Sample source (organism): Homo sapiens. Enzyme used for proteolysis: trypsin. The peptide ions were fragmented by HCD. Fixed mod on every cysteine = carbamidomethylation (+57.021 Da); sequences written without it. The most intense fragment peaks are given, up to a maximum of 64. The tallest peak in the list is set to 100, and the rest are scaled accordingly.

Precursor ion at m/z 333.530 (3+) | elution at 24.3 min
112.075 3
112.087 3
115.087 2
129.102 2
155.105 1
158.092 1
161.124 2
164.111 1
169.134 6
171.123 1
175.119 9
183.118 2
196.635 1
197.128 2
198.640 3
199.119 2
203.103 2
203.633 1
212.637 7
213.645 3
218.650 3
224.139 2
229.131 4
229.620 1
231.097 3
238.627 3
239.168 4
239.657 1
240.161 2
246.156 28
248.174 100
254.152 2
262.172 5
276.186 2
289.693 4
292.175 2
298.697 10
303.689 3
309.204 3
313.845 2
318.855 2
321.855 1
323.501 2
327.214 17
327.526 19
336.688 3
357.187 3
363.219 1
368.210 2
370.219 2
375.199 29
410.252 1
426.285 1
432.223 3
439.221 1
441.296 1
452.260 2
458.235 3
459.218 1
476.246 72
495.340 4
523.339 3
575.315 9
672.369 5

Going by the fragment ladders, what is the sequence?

The precursor appears at m/z 333.530 with charge 3+; its neutral mass is 997.568 Da.

y series read C-terminus first; origin at water plus a proton (19.018):
y1 175.119: +156.101 = R
y2 246.156: +71.037 = A
y3 375.199: +129.043 = E
y4 476.246: +101.047 = T
y5 575.315: +99.069 = V
y6 672.369: +97.054 = P
What is left from the last y ion to MH+: 326.21 = a gap, left open

The b ladder begins at 1.007 (a proton) and is read from the N-terminus:
b? 199.119: +198.112 = a mass that would fit P + T
b? 327.214: +128.095 = K
b? 523.339: +196.125 = a mass that would fit P + V

Combined: [198.112]KPVTEAR. These steps give only the mass of each gap.

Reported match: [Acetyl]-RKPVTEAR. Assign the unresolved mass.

The gap of 198.112 is [Acetyl]-R, calculated 198.112.
Whole peptide: calculated 997.567 Da, measured 997.568.

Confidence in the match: very high
Interpreted peaks: y1+ (175.119); y2+ (246.156); y3+ (375.199); y4+ (476.246); y4++ (238.627); y5+ (575.315); y6+ (672.369); y6++ (336.688); b1+ (199.119); b2+ (327.214); b2++ (164.111); b3++ (212.637); b4+ (523.339); b4++ (262.172); y1-NH3+ (158.092); y2-NH3+ (229.131); y3-H2O+ (357.187); y4-H2O+ (458.235); y4-NH3+ (459.218); y4-H2O++ (229.620); b2-H2O+ (309.204); b2-H2O++ (155.105); b3-H2O++ (203.633); b5-H2O++ (303.689); b6-H2O++ (368.210); a1+ (171.123); a4+ (495.340); precursor-H2O+++ (327.526); PV-CO internal (169.134); PV internal (197.128); TE-CO internal (203.103); TE internal (231.097); immonium R-NH3 (112.087)